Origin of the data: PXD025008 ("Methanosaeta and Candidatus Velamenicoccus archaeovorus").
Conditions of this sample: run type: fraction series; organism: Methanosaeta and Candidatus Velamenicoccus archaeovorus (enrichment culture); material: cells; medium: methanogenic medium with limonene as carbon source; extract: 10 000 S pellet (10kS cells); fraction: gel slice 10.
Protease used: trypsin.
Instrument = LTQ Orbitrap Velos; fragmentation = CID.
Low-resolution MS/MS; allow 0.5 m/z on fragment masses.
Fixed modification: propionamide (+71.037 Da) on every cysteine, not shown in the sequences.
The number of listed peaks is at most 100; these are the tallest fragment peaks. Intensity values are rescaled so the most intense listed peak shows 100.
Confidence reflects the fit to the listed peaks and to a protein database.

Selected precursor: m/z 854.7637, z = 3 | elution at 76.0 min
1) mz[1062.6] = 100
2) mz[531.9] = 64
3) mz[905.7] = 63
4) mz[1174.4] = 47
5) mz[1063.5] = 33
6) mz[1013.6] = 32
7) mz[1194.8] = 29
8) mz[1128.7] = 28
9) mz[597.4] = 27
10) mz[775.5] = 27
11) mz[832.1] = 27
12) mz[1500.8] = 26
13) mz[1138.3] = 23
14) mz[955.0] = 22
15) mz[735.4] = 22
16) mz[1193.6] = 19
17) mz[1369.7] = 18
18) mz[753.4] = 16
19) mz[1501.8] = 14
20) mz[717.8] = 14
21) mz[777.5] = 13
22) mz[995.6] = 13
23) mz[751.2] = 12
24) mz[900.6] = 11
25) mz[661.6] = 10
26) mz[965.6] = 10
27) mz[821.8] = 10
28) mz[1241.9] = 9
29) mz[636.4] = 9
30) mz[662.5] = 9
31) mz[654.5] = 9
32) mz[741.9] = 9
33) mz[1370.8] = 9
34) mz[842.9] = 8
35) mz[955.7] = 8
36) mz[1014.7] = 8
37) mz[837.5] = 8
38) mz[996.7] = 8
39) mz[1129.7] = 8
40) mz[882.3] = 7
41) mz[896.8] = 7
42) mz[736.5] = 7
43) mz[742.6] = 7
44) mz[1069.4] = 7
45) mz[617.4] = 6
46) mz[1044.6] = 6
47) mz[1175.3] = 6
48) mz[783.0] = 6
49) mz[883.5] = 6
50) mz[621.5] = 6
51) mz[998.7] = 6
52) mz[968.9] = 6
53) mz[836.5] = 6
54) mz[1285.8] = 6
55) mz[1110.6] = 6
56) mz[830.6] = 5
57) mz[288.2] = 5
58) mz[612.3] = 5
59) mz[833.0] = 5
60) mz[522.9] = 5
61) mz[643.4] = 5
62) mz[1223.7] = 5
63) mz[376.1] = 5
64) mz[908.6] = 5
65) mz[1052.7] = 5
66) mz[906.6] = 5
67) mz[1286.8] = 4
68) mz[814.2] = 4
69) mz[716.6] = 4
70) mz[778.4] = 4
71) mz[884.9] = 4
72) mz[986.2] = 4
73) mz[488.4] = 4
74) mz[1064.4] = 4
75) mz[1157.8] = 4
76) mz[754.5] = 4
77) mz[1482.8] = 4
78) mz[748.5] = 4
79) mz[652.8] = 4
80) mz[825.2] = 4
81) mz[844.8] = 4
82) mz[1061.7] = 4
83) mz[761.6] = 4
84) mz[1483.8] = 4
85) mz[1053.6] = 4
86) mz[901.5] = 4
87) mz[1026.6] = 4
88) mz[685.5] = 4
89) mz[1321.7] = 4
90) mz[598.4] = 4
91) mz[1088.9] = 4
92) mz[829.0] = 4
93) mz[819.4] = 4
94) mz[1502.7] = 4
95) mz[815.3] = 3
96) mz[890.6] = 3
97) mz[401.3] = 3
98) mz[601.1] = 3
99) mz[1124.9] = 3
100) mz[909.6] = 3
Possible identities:
- NTPLDIVFLDIQMPGMDGM(+15.99)AVLR	0.90
- NTPLDIVFLDIQMPGM(+15.99)DGMAVLR	0.10
Modified residues: oxidation on M19
Formula: C112H184N28O34S3
Precursor error: +0.0 ppm
Labelled peaks (first sequence):
y2	288.2
y10^2	531.9
y11^2	597.4
b11^2	621.5
b6-H2O	636.4
b6	654.5
y12^2	661.6
b12^2	685.5
y13^2	717.8
b7-H2O	735.4
b13-H2O^2	741.9
b13^2	751.2
b7	753.4
b7 iso1	754.5
y14^2	775.5
y7	777.5
y7 iso1	778.4
y15^2	832.1
b8	900.6
b8 iso1	901.5
y16^2	905.7
y8	908.6
y8 iso1	909.6
y17^2	955.0
y9	965.6
b9-H2O	995.6
b9	1013.6
b9 iso1	1014.7
y10	1062.6
y10 iso1	1063.5
b10-H2O	1110.6
b10	1128.7
b10 iso1	1129.7
b21^2	1138.3
y21^2	1174.4
y11	1193.6
b22^2	1194.8
b11-H2O	1223.7
b11	1241.9
y12	1321.7
b12	1369.7
b12 iso1	1370.8
b13-H2O	1482.8
b13	1500.8
b13 iso1	1501.8